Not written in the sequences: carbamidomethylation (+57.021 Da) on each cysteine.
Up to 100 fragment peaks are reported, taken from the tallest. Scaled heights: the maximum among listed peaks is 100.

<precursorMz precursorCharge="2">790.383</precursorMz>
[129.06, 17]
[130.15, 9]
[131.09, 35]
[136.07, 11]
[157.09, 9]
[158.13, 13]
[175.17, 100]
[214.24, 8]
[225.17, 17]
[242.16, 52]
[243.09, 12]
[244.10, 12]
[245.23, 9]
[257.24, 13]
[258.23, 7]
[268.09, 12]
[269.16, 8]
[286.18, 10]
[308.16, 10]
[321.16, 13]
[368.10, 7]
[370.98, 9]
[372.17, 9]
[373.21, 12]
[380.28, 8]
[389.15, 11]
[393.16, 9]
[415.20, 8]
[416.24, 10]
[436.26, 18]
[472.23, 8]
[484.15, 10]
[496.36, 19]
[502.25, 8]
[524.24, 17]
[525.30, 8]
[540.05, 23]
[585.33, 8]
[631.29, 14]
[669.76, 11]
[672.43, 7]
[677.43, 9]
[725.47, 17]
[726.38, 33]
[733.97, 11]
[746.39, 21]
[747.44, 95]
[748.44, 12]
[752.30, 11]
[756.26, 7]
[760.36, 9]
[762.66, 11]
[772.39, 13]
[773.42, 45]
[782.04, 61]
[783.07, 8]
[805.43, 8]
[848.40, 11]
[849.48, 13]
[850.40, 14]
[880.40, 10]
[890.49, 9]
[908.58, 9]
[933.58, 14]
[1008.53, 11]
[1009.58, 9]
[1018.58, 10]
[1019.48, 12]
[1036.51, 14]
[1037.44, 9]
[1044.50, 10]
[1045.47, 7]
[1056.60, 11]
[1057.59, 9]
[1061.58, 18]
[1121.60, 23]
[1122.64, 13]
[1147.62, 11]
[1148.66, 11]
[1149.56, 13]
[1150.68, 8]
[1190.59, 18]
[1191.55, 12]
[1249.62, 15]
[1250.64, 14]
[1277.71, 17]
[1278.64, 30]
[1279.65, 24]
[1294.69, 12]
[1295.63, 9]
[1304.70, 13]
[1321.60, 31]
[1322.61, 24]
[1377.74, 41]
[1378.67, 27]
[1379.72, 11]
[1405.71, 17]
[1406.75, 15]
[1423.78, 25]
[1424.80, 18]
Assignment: LQMEQQQQLQQR + a sodium ion in place of a proton (+21.982 Da) (site open)
Estimated probability: 0.90
Species: Homo sapiens
Interpreted peaks: y1-18 at 157.09 | y1-17 at 158.13 | y1 at 175.17 | a2 at 214.24 | b2-17 at 225.17 | b2 at 242.16 | y2-17 at 286.18 | b3 at 373.21 | a4 at 496.36 | b4 at 524.24 | y5 at 672.43 | y11^2 at 733.97 | b7-18 at 890.49 | b7 at 908.58 | b8-18 at 1018.58 | b8-17 at 1019.48 | b8 at 1036.51 | b8 13C at 1037.44 | y8 at 1056.60 | b9 at 1149.56 | b9 13C at 1150.68 | y9-17 at 1190.59 | y9-17 13C at 1191.55 | b10 at 1277.71 | y10-17 at 1321.60 | y10-17 13C at 1322.61 | b11 at 1405.71 | b11 13C at 1406.75

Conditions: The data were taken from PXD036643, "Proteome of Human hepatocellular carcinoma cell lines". This sample is of Homo sapiens origin. Sample conditions: run type: fraction series; strain: HCCLM3; material: cultured cells; health: hepatocellular carcinoma; medium: DMEM with 10% fetal bovine serum; extract: whole-cell lysate tryptic peptides, high-pH reversed-phase fractionated; fraction: 3. Enzymatic digestion was performed using trypsin. How were the spectra acquired? On Q Exactive HF, using HCD. Low-resolution MS/MS; allow 0.5 m/z on fragment masses.